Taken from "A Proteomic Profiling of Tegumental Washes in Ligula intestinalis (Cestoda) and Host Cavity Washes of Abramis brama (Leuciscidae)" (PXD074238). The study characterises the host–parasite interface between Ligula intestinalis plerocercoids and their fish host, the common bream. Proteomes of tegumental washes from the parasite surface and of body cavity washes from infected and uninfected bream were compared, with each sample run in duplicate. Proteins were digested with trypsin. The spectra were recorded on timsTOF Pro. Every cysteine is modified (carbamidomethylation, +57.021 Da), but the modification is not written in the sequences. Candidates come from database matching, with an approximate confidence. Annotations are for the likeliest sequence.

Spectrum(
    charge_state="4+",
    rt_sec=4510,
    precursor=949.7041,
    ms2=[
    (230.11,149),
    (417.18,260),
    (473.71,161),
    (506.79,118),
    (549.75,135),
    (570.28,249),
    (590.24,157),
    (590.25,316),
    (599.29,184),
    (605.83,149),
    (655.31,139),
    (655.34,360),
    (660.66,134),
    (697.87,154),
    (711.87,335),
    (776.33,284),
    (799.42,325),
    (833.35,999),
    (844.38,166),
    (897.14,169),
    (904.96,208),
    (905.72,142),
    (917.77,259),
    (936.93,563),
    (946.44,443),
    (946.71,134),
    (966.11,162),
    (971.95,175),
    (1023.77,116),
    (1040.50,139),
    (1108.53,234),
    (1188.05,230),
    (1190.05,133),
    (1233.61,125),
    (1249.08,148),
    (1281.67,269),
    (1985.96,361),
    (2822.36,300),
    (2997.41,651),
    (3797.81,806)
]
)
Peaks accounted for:
mz,ion
590.25,y5
776.33,y6
833.35,y7
417.18,y7++
946.44,y8
936.93,y16++
1985.96,y17
2997.41,y26
799.42,b7
570.28,b10++
655.34,b12++
711.87,b13++
917.77,b24+++
Best match: VMRPTDVPDQGLLCDLLWADPDKDVLGWGENDR
Certainty: 90%
Molecular formula: C165H255N45O54S2 | Monoisotopic mass: 3794.8032 Da | Mass error: -4.2 ppm | Matched intensity: 51% | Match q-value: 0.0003 | Neutral mass: 3794.787 Da | Residues whose order the peaks leave open: V1-V7, P8-Q10, G11-L12, C14-L16, W18-D24, G29-R33